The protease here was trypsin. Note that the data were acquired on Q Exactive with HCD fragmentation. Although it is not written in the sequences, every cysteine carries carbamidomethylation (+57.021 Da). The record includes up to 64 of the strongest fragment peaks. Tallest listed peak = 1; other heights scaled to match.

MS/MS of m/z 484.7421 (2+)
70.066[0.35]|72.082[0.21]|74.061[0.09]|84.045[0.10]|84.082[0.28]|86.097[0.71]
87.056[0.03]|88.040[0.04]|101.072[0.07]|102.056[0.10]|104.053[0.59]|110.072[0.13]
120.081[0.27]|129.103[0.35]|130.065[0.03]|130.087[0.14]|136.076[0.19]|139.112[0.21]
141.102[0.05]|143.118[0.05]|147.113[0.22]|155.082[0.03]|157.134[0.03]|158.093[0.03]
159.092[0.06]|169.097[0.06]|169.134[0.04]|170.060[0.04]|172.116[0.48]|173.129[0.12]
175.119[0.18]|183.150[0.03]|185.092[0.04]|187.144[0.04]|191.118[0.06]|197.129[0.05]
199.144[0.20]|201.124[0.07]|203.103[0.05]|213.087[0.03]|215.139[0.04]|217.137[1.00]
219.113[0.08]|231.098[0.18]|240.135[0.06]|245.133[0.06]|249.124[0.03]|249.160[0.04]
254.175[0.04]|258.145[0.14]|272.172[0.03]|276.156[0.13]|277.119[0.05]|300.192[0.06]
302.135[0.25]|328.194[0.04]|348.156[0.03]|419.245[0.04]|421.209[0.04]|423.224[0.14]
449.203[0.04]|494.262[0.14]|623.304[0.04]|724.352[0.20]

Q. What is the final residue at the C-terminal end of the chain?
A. Lysine (K)

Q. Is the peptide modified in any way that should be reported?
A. None.

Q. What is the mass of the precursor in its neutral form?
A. Result 967.470 Da; calc: (m/z − 1.00728) × 2.

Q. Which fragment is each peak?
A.
74.06: immonium T
84.05: immonium E-H2O
84.08: immonium K-NH3
86.10: immonium L/I
102.06: immonium E
104.05: immonium M
120.08: immonium F
129.10: y1-H2O
130.09: y1-NH3
147.11: y1
187.14: internal IT-CO
191.12: internal AF-CO
197.13: internal IT-H2O
203.10: internal TE-CO
213.09: internal TE-H2O
215.14: internal IT
217.14: a2
219.11: internal AF
231.10: internal TE
245.13: b2
249.12: internal FE-CO
258.15: y2-H2O
276.16: y2
277.12: internal FE
302.14: internal TEA
348.16: internal EAF
423.22: y3
449.20: internal TEAF
494.26: y4
623.30: y5
724.35: y6

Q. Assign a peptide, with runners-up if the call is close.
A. MITEAFEK
Assignment confidence: 99%

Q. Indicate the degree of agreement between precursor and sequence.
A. By calculation the m/z is 484.7415, which means an error of +1.2 ppm.

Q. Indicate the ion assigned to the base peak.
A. mz=217.137; ion=a2; description=the first 2 residues (MI), charge 1+, minus CO

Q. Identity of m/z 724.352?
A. The signal at m/z 724.352 corresponds to y6, namely the last 6 residues (TEAFEK), charge 1+.